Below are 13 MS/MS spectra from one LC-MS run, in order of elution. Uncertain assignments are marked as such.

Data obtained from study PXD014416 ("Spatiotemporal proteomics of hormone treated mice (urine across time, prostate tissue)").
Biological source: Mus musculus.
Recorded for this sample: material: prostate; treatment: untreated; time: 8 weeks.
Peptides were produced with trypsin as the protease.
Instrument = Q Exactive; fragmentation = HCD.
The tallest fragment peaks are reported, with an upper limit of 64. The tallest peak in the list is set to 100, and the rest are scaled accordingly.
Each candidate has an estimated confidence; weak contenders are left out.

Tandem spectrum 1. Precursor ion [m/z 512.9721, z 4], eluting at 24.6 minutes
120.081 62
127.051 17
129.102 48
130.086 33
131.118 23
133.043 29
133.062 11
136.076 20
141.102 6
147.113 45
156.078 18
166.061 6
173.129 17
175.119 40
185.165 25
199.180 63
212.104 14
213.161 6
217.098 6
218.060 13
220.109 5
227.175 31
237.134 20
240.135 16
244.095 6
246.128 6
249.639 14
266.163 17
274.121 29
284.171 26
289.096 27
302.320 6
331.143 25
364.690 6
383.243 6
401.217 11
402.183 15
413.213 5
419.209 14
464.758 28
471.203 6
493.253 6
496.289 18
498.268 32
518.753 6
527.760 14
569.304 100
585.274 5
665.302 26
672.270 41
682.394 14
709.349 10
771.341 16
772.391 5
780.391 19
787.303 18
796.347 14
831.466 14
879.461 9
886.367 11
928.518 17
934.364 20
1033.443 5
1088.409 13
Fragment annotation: 147.11 = y1 +K; 284.17 = y2 +H; 383.24 = y3 +V; 498.27 = y4 +D; 249.64 = y4^2; 527.76 = y9^2; 585.27 = y10^2 +D; 274.12 = b2 +LC(cam); 331.14 = b3 +G; 402.18 = b4 +A; 129.10 = y1-H2O; 130.09 = y1-NH3; 266.16 = y2-H2O; 518.75 = y9-H2O^2; 246.13 = a2; 289.10 = int(C(cam)GA); 120.08 = Imm-F; 133.04 = Imm-C(cam)
Ranking:
* LC(cam)GAC(cam)GNFDGDRNNDVHK (near certain)
Error: +0.2 ppm; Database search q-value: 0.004; Neutral mass: 2047.859 Da; Residues the ladder does not order: L1-C2, C5-F8, G10-N14

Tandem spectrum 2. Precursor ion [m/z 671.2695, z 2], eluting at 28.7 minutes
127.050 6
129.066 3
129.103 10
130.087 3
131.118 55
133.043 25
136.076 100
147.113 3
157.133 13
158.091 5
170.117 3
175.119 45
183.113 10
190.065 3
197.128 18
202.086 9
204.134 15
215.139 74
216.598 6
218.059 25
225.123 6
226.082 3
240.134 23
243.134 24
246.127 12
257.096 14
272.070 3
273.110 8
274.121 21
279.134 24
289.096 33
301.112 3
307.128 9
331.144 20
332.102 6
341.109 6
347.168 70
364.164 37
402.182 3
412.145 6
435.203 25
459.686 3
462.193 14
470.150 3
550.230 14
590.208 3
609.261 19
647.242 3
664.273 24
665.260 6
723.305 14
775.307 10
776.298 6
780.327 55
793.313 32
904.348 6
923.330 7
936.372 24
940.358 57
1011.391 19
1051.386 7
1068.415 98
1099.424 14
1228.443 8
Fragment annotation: 175.12 = y1 +R; 347.17 = y3 +GD; 462.19 = y4 +D; 609.26 = y5 +F; 723.31 = y6 +N; 780.33 = y7 +G; 940.36 = y8 +C(cam); 1011.39 = y9 +A; 1068.42 = y10 +G; 1228.44 = y11 +C(cam); 274.12 = b2 +LC(cam); 331.14 = b3 +G; 402.18 = b4 +A; 158.09 = y1-NH3; 923.33 = y8-NH3; 1051.39 = y10-NH3; 246.13 = a2; 289.10 = int(C(cam)GA); 332.10 = int(C(cam)GN); 133.04 = Imm-C(cam)
Ranking:
* LC(cam)GAC(cam)GNFDGDR (near certain)
Error: +0.5 ppm; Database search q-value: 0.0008; Neutral mass: 1340.524 Da; Residues the ladder does not order: G10-D11

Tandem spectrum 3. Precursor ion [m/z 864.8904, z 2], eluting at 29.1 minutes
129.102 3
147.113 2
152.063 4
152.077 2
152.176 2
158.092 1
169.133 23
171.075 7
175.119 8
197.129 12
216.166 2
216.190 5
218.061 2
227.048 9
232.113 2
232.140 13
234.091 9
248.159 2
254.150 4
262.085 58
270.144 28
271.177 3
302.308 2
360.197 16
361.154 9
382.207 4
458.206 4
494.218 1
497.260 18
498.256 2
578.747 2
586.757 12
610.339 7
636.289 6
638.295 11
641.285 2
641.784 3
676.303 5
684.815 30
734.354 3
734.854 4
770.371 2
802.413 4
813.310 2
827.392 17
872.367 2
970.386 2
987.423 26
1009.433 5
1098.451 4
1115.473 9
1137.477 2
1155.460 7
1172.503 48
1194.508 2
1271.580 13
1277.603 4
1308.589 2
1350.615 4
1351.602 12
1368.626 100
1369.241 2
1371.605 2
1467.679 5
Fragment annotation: 175.12 = y1 +R; 232.14 = y2 +G; 360.20 = y3 +Q; 497.26 = y4 +H; 610.34 = y5 +L; 770.37 = y6 +C(cam); 827.39 = y7 +G; 987.42 = y8 +C(cam); 494.22 = y8^2; 1115.47 = y9 +Q; 1172.50 = y10 +G; 586.76 = y10^2; 1271.58 = y11 +V; 636.29 = y11^2; 1368.63 = y12 +P; 684.82 = y12^2; 1467.68 = y13 +V; 734.35 = y13^2; 262.09 = b2 +TC(cam); 361.15 = b3 +V; 458.21 = b4 +P; 158.09 = y1-NH3; 1098.45 = y9-NH3; 1351.60 = y12-NH3; 676.30 = y12-NH3^2; 234.09 = a2; 169.13 = int(VP-CO); 197.13 = int(VP); 218.06 = int(C(cam)G); 254.15 = int(PVG); 382.21 = int(PVGQ); 734.85 = y13^2 M+1
Ranking:
* TC(cam)VPVGQC(cam)GC(cam)LHQGR (near certain)
Error: +0.5 ppm; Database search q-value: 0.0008; Neutral mass: 1727.766 Da; Residues the ladder does not order: T1-C2

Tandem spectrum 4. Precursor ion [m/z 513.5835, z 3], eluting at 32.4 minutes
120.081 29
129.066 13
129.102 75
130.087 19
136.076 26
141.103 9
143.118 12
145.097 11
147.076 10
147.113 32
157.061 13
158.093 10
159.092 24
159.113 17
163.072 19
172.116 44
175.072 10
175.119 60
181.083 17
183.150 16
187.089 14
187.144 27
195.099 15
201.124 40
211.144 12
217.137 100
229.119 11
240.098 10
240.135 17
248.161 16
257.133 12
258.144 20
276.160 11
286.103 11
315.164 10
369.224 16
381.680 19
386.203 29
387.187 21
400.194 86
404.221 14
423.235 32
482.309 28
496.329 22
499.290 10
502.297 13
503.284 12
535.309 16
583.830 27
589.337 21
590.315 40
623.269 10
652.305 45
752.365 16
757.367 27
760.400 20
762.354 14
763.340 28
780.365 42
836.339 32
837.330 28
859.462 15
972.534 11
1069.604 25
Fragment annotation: 147.11 = y1 +K; 276.16 = y2 +Q(deam); 503.28 = y4 +VQ; 590.32 = y5 +S; 404.22 = b3 +KQF; 836.34 = b7; 129.10 = y1-H2O; 130.09 = y1-NH3; 258.14 = y2-H2O; 386.20 = y3-H2O; 387.19 = y3-NH3; 240.14 = b2-NH3; 120.08 = b2-H2O^2
Ranking:
* KQFSDDDLSVQQ(deam)K (very likely)
Error: +1.7 ppm; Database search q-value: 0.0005; Neutral mass: 1537.729 Da; Residues the ladder does not order: K1-F3, S4-D7, V10-Q11

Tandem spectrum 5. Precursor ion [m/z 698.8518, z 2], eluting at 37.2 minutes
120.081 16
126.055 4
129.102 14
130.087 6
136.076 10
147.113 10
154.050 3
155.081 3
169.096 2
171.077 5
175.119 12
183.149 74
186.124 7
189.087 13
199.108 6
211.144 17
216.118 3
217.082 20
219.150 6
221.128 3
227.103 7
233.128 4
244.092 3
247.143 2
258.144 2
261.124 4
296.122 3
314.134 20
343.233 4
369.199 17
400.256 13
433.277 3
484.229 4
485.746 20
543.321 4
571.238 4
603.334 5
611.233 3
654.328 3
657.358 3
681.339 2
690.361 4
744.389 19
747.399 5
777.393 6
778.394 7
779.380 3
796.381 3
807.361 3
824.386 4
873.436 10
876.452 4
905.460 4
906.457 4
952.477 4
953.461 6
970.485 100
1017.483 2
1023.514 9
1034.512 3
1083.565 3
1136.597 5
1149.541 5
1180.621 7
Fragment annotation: 147.11 = y1 +K; 343.23 = y3 +PV; 400.26 = y4 +G; 657.36 = y6 +NE(me); 744.39 = y7 +S; 873.44 = y8 +E; 970.49 = y9 +P; 485.75 = y9^2; 1083.57 = y10 +I; 1180.62 = y11 +P; 217.08 = b2 +SE; 314.13 = b3 +P; 129.10 = y1-H2O; 130.09 = y1-NH3; 952.48 = y9-H2O; 953.46 = y9-NH3; 296.12 = b3-H2O; 189.09 = a2; 155.08 = int(GP); 183.15 = int(PI-CO); 199.11 = int(EP-CO); 211.14 = int(PI); 227.10 = int(EP); 571.24 = int(PESNE(me))
Ranking:
* SEPIPESNE(me)GPVK (very likely)
Error: +0.6 ppm; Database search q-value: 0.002; Neutral mass: 1395.689 Da; Residues the ladder does not order: S1-E2, N8-E9, P11-V12

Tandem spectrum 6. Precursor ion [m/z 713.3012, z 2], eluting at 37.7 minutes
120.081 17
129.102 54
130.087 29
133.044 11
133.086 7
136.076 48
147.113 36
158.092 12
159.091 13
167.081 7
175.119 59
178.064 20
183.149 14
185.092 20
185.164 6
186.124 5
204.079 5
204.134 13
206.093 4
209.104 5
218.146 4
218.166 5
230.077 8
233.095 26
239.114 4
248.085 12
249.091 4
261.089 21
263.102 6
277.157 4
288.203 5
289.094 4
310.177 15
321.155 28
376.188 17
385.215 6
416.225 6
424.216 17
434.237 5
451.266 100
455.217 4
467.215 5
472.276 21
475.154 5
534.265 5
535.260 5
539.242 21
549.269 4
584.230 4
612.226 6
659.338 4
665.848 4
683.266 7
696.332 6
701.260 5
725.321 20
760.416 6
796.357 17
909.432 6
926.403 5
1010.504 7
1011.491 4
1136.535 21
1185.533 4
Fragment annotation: 147.11 = y1 +K; 310.18 = y2 +Y; 424.22 = y3 +N; 539.24 = y4 +N(deam); 725.32 = y5 +W; 796.36 = y6 +A; 467.22 = y7^2 +H; 261.09 = b2 +EM; 129.10 = y1-H2O; 130.09 = y1-NH3; 612.23 = b5-H2O; 683.27 = b6-H2O; 233.10 = a2; 136.08 = Imm-Y; 159.09 = Imm-W
Ranking:
* EMMTHAWN(deam)NYK (near certain)
Error: +1.8 ppm; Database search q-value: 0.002; Neutral mass: 1424.588 Da; Residues the ladder does not order: E1-M2, M3-T4

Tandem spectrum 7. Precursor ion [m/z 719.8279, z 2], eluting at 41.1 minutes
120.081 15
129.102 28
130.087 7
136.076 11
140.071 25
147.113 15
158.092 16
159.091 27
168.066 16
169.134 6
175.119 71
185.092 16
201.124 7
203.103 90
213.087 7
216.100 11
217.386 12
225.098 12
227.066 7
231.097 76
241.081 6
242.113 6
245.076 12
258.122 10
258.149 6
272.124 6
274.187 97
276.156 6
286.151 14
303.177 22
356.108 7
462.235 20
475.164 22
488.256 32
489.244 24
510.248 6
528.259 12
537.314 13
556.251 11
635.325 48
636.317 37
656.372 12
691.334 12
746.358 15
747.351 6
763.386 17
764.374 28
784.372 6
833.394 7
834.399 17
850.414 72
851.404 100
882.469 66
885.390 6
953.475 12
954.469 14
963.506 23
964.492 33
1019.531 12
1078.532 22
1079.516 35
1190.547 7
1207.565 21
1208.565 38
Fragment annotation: 175.12 = y1 +R; 303.18 = y2 +Q; 488.26 = y4 +GQ; 635.33 = y5 +F; 764.37 = y6 +Q(deam); 851.40 = y7 +S; 964.49 = y8 +L; 1079.52 = y9 +D; 1208.57 = y10 +E; 231.10 = b2 +TE; 475.16 = b4 +ED; 158.09 = y1-NH3; 286.15 = y2-NH3; 747.35 = y6-NH3; 833.39 = y7-H2O; 1190.55 = y10-H2O; 213.09 = b2-H2O; 203.10 = a2; 201.12 = int(LS); 227.07 = int(ED-H2O); 245.08 = int(ED); 120.08 = Imm-F
Ranking:
* TEEDLSQ(deam)FGQQR (toss-up)
* TEEDLSQFGQ(deam)QR (long shot)
* TEEDLSQFGQQR at M+1 (long shot)
Neutral mass: 1437.641 Da

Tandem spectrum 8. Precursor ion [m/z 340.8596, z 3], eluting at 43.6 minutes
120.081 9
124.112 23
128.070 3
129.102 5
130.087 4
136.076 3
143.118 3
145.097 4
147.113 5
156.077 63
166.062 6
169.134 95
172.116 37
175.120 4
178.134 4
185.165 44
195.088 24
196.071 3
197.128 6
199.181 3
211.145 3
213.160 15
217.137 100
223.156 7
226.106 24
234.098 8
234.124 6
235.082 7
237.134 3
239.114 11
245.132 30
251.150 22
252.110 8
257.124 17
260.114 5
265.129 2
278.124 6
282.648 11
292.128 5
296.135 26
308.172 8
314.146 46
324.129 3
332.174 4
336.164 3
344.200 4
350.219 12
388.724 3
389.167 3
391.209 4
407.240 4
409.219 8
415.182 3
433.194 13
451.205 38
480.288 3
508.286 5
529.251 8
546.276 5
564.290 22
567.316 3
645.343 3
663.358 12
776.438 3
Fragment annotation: 156.08 = y1 +H; 257.12 = y2 +T; 314.15 = y3 +G; 451.21 = y4 +H; 226.11 = y4^2; 564.29 = y5 +L; 282.65 = y5^2; 663.36 = y6 +V; 776.44 = y7 +L; 388.72 = y7^2; 245.13 = b2 +LM; 239.11 = y2-H2O; 296.14 = y3-H2O; 433.19 = y4-H2O; 546.28 = y5-H2O; 645.34 = y6-H2O; 217.14 = a2; 185.17 = int(LV-CO); 195.09 = int(HG); 213.16 = int(LV); 223.16 = int(LH-CO); 251.15 = int(LH); 308.17 = int(LHG); 344.20 = int(MLV); 350.22 = int(VLH); 407.24 = int(VLHG); 409.22 = int(LHGT)
Ranking:
* LMLVLHGTH (near certain)
Error: -1.6 ppm; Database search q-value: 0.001; Neutral mass: 1019.557 Da; Residues the ladder does not order: L1-M2

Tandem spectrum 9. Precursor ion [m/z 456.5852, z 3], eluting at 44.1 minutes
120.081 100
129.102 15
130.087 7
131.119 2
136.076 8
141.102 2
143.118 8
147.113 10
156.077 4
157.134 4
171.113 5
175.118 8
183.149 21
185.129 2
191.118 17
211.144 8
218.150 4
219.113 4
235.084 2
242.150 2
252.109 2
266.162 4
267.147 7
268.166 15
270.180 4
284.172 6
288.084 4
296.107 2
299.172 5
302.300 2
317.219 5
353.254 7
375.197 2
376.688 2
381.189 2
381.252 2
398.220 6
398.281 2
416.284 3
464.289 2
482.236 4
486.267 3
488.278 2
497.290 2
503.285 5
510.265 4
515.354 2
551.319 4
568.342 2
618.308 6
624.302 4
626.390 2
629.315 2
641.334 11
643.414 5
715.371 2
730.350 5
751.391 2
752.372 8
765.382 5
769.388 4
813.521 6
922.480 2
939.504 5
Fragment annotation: 147.11 = y1 +K; 284.17 = y2 +H; 398.22 = y3 +N; 497.29 = y4 +V; 641.33 = y6 +GS; 769.39 = y7 +Q; 939.50 = y9 +GL; 219.11 = b2 +FA; 486.27 = b5 +PLG; 129.10 = y1-H2O; 130.09 = y1-NH3; 266.16 = y2-H2O; 267.15 = y2-NH3; 381.19 = y3-NH3; 624.30 = y6-NH3; 751.39 = y7-H2O; 752.37 = y7-NH3; 376.69 = y7-NH3^2; 922.48 = y9-NH3; 191.12 = a2; 143.12 = int(LG-CO); 171.11 = int(LG); 183.15 = int(PL-CO); 211.14 = int(PL); 242.15 = int(LQ); 252.11 = int(NH); 268.17 = int(PLG); 299.17 = int(GLQ); 381.25 = int(PLGL); 120.08 = Imm-F
Ranking:
* FAPLGLQGSVNHK (near certain)
Error: -1.4 ppm; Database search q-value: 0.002; Neutral mass: 1366.734 Da; Residues the ladder does not order: F1-A2, P3-L4, G8-S9

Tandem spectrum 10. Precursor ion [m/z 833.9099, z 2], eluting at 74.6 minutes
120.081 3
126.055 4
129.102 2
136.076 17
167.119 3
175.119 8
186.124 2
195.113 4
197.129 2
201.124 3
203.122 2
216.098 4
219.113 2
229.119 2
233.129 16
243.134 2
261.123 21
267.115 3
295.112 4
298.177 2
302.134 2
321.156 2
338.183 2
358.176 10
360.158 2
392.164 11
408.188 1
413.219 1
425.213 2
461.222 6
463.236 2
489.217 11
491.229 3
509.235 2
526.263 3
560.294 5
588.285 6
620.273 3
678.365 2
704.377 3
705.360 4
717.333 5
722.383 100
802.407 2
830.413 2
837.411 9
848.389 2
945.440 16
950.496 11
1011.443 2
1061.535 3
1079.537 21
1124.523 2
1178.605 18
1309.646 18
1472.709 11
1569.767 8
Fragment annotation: 175.12 = y1 +R; 338.18 = y2 +Y; 425.21 = y3 +S; 526.26 = y4 +T; 722.38 = y6 +PV; 837.41 = y7 +D; 950.50 = y8 +L; 1079.54 = y9 +E; 1178.61 = y10 +V; 1309.65 = y11 +M; 1472.71 = y12 +Y; 1569.77 = y13 +P; 195.11 = b2 +PP; 358.18 = b3 +Y; 489.22 = b4 +M; 588.29 = b5 +V; 717.33 = b6 +E; 830.41 = b7 +L; 945.44 = b8 +D; 321.16 = y2-NH3; 408.19 = y3-NH3; 509.24 = y4-NH3; 704.38 = y6-H2O; 705.36 = y6-NH3; 1061.54 = y9-H2O; 167.12 = a2; 461.22 = a4; 560.29 = a5; 197.13 = int(PV); 201.12 = int(VT); 229.12 = int(VE); 233.13 = int(PY-CO); 243.13 = int(EL); 261.12 = int(PY); 267.12 = int(YM-CO); 295.11 = int(YM); 298.18 = int(PVT); 360.16 = int(MVE); 392.16 = int(PYM); 491.23 = int(PYMV); 620.27 = int(PYMVE); 136.08 = Imm-Y
Ranking:
* PPYMVELDPVTSYR (near certain)
Error: -1.2 ppm; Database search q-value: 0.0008; Neutral mass: 1665.805 Da; Residues the ladder does not order: P9-V10

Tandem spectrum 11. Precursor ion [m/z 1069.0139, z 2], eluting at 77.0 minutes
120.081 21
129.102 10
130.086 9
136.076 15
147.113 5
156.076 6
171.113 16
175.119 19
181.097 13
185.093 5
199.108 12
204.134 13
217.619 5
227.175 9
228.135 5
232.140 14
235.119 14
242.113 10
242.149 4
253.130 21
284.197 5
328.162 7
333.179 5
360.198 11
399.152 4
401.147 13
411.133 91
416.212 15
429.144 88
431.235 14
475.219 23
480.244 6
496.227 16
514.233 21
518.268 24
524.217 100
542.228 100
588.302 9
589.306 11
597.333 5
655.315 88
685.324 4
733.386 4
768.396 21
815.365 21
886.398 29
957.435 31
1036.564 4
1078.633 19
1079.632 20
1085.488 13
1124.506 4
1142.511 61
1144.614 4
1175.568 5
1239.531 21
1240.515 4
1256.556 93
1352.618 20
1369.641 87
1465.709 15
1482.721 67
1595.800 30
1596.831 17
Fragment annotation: 175.12 = y1 +R; 232.14 = y2 +G; 360.20 = y3 +Q; 431.24 = y4 +A; 518.27 = y5 +S; 815.37 = y7 +C(cam)H; 886.40 = y8 +A; 957.44 = y9 +A; 1085.49 = y10 +Q; 1142.51 = y11 +G; 1256.56 = y12 +N; 1369.64 = y13 +L; 685.32 = y13^2; 1595.80 = y15 +LL; 429.14 = b4; 542.23 = b5 +L; 655.32 = b6 +L; 768.40 = b7 +L; 1482.72 = b14; 1124.51 = y11-H2O; 1239.53 = y12-NH3; 1352.62 = y13-NH3; 411.13 = b4-H2O; 524.22 = b5-H2O; 401.15 = a4; 514.23 = a5; 171.11 = int(PT-CO); 181.10 = int(PT-H2O); 185.09 = int(SP); 199.11 = int(PT); 227.18 = int(LL); 228.14 = int(LN); 328.16 = int(GQAA)
Ranking:
* C(pyrocam)SPTLLLLNGQAAC(cam)HSAQGR (likely)
Neutral mass: 2136.013 Da

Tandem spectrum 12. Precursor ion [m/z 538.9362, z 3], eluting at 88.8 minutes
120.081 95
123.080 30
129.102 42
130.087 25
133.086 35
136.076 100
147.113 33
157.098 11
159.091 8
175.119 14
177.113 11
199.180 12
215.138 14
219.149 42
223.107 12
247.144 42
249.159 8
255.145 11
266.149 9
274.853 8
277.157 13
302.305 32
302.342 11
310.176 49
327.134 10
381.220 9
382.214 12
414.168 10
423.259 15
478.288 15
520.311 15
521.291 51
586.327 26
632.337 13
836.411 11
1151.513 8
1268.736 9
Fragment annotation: 147.11 = y1 +K; 310.18 = y2 +Y; 423.26 = y3 +I; 586.33 = y4 +Y; 836.41 = y6 +SY; 247.14 = b2 +VF; 129.10 = y1-H2O; 130.09 = y1-NH3; 219.15 = a2; 215.14 = int(LT); 249.16 = int(YI-CO); 277.16 = int(YI); 327.13 = int(YY); 414.17 = int(SYY); 120.08 = Imm-F; 136.08 = Imm-Y
Ranking:
* VFLTMDASYYIYK at M+1 (near certain)
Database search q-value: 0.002; Neutral mass: 1613.787 Da (M+1 peak); Residues the ladder does not order: V1-F2, L3-A7, S8-Y9

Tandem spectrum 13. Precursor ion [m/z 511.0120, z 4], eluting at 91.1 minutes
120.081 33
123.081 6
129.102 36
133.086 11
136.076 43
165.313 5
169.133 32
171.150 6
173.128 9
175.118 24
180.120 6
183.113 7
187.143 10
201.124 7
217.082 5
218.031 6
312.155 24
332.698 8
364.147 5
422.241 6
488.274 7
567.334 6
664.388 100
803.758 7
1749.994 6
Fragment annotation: 175.12 = y1 +R; 567.33 = y5; 664.39 = y6 +P; 332.70 = y6^2; 488.27 = y9^2 +PVD; 129.10 = a2; 173.13 = int(LS-CO); 183.11 = int(LS-H2O); 201.12 = int(LS); 217.08 = int(TD); 312.16 = int(DVP); 120.08 = Imm-F
Ranking:
* GVLSDFMTDVPVDPGVVHR at M+1 (toss-up)
Neutral mass: 2040.019 Da (M+1 peak)